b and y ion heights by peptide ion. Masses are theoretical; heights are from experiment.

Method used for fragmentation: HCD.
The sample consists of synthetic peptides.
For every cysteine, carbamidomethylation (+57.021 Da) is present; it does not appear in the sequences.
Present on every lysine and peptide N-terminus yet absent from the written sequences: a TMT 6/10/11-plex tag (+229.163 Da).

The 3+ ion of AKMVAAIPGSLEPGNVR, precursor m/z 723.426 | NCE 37
BEGIN PEAKS
175.119[5] [y1+]
274.187[1] [y2+]
301.207[1] [b1+]
329.736[3] [b2++]
395.257[10] [b3++]
444.791[20] [b4++]
480.309[59] [b5++]
513.272[7] [y10++]
515.828[100] [b6++]
542.305[33] [y5+]
572.370[23] [b7++]
658.465[1] [b2+]
671.347[4] [y6+]
784.431[2] [y7+]
789.506[2] [b3+]
871.463[2] [y8+]
888.574[2] [b4+]
928.485[6] [y9+]
959.611[4] [b5+]
1025.537[28] [y10+]
1030.648[9] [b6+]
1138.621[1] [y11+]
1143.732[3] [b7+]
1209.659[1] [y12+]
1280.696[1] [y13+]
END PEAKS

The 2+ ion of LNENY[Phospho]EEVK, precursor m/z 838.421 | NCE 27
BEGIN PEAKS
343.254[85] [b1+]
376.276[100] [y1+]
457.297[43] [b2+]
475.344[52] [y2+]
586.340[38] [b3+]
604.387[25] [y3+]
700.383[11] [b4+]
733.429[15] [y4+]
943.412[12] [b5+]
976.459[10] [y5+]
1072.455[25] [b6+]
1090.502[25] [y6+]
1201.498[55] [b7+]
1300.566[42] [b8+]
1333.587[39] [y8+]
END PEAKS

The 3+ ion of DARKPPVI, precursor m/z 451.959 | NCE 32
BEGIN PEAKS
132.102[3] [y1+]
286.671[4] [b3++]
328.223[3] [y3+]
345.197[53] [b1+]
416.234[2] [b2+]
425.276[19] [y4+]
465.300[12] [b4++]
469.821[2] [y6++]
505.340[100] [y7++]
572.335[2] [b3+]
611.887[1] [b7++]
782.534[1] [y5+]
END PEAKS

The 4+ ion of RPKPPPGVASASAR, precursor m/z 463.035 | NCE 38
BEGIN PEAKS
175.119[28] [y1+]
193.639[3] [b1++]
202.616[1] [y4++]
246.132[1] [y5++]
246.156[6] [y2+]
280.866[3] [b3+++]
313.216[12] [b4+++]
333.188[30] [y3+]
345.567[45] [b5+++]
377.918[21] [b6+++]
386.271[11] [b1+]
396.925[53] [b7+++]
404.225[41] [y4+]
408.222[2] [y9++]
420.795[11] [b3++]
429.948[25] [b8+++]
453.627[22] [b9+++]
456.749[4] [y10++]
469.321[11] [b4++]
482.638[14] [b10+++]
483.324[6] [b2+]
491.257[85] [y5+]
505.275[1] [y11++]
506.317[3] [b11+++]
517.847[12] [b5++]
535.328[2] [b12+++]
559.007[2] [b13+++]
562.294[78] [y6+]
566.374[9] [b6++]
594.885[100] [b7++]
644.419[19] [b8++]
661.363[6] [y7+]
679.937[7] [b9++]
718.384[14] [y8+]
723.453[4] [b10++]
732.430[2] [y13++]
758.972[1] [b11++]
815.437[13] [y9+]
840.582[1] [b3+]
912.490[3] [y10+]
1009.543[2] [y11+]
1188.762[1] [b7+]
END PEAKS

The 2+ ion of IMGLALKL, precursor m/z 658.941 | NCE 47
BEGIN PEAKS
343.254[100] [b1+]
474.295[47] [b2+]
489.360[54] [y2+]
531.316[86] [b3+]
602.444[23] [y3+]
644.400[78] [b4+]
673.481[24] [y4+]
715.437[63] [b5+]
786.565[5] [y5+]
828.521[17] [b6+]
843.586[12] [y6+]
974.627[12] [y7+]
END PEAKS

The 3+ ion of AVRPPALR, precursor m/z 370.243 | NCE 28
BEGIN PEAKS
175.119[70] [y1+]
228.650[8] [y4++]
277.176[33] [y5++]
278.692[70] [b3++]
288.203[14] [y2+]
301.207[36] [b1+]
327.218[8] [b4++]
355.227[3] [y6++]
359.240[13] [y3+]
375.745[3] [b5++]
400.276[40] [b2+]
404.761[10] [y7++]
411.263[40] [b6++]
456.293[75] [y4+]
467.805[26] [b7++]
553.346[100] [y5+]
556.377[5] [b3+]
750.482[2] [b5+]
821.519[2] [b6+]
END PEAKS

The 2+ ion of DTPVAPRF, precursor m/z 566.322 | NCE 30
BEGIN PEAKS
166.086[13] [y1+]
322.187[3] [y2+]
345.197[100] [b1+]
419.240[18] [y3+]
446.245[45] [b2+]
483.782[72] [b7++]
490.277[10] [y4+]
589.346[4] [y5+]
642.366[44] [b4+]
686.398[42] [y6+]
713.403[85] [b5+]
787.446[62] [y7+]
810.456[3] [b6+]
END PEAKS

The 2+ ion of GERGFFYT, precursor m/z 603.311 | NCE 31
BEGIN PEAKS
120.066[8] [y1+]
283.129[24] [y2+]
315.182[7] [b4++]
388.716[10] [b5++]
416.234[8] [b2+]
462.250[50] [b6++]
543.782[100] [b7++]
776.425[4] [b5+]
790.388[10] [y6+]
919.431[3] [y7+]
923.494[22] [b6+]
1086.557[7] [b7+]
END PEAKS

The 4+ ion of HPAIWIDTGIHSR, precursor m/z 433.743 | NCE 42
BEGIN PEAKS
175.119[17] [y1+]
184.118[6] [b1++]
200.109[11] [y3++]
232.645[7] [b2++]
262.151[17] [y2+]
268.163[10] [b3++]
285.161[2] [y5++]
324.705[2] [b4++]
335.685[2] [y6++]
367.229[100] [b1+]
399.210[23] [y3+]
417.745[1] [b5++]
464.282[4] [b2+]
512.294[4] [y4+]
535.319[23] [b3+]
569.315[12] [y5+]
648.403[14] [b4+]
670.363[21] [y6+]
785.390[16] [y7+]
834.482[2] [b5+]
898.474[6] [y8+]
1084.553[1] [y9+]
END PEAKS

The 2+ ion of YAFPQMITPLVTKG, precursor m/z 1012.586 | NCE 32
BEGIN PEAKS
393.234[27] [b1+]
433.297[12] [y2+]
464.271[63] [b2+]
534.345[24] [y3+]
611.339[100] [b3+]
633.413[12] [y4+]
836.450[14] [b5+]
843.550[49] [y6+]
944.598[26] [y7+]
967.491[14] [b6+]
975.070[7] [b13++]
1057.682[11] [y8+]
1080.575[10] [b7+]
1181.623[11] [b8+]
1188.722[5] [y9+]
1316.781[4] [y10+]
1413.834[28] [y11+]
1560.902[5] [y12+]
END PEAKS

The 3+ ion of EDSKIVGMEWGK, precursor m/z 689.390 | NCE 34
BEGIN PEAKS
359.213[25] [b1+]
376.276[37] [y1+]
433.297[78] [y2+]
459.768[56] [b4++]
474.240[84] [b2+]
516.310[87] [b5++]
561.272[8] [b3+]
565.845[100] [b6++]
594.355[57] [b7++]
619.377[86] [y3+]
659.876[54] [b8++]
724.397[81] [b9++]
748.419[44] [y4+]
753.449[8] [y9++]
796.965[90] [y10++]
817.437[24] [b10++]
845.947[16] [b11++]
854.479[24] [y11++]
879.460[20] [y5+]
918.530[8] [b4+]
936.481[73] [y6+]
1031.614[7] [b5+]
1035.549[29] [y7+]
1148.634[10] [y8+]
END PEAKS

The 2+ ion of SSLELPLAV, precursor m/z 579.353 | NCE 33
BEGIN PEAKS
118.086[4] [y1+]
189.123[11] [y2+]
399.260[11] [y4+]
517.318[3] [b3+]
646.361[55] [b4+]
759.445[100] [b5+]
856.498[5] [b6+]
969.582[11] [b7+]
1040.619[3] [b8+]
END PEAKS

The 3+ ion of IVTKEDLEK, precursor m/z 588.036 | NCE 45
BEGIN PEAKS
343.254[100] [b1+]
376.276[75] [y1+]
442.323[54] [b2+]
450.818[5] [b4++]
505.318[35] [y2+]
515.339[6] [b5++]
543.370[23] [b3+]
572.853[53] [b6++]
610.369[5] [y6++]
618.402[69] [y3+]
629.395[5] [b7++]
660.892[12] [y7++]
693.916[5] [b8++]
710.427[17] [y8++]
733.429[30] [y4+]
862.472[25] [y5+]
1144.698[6] [b6+]
END PEAKS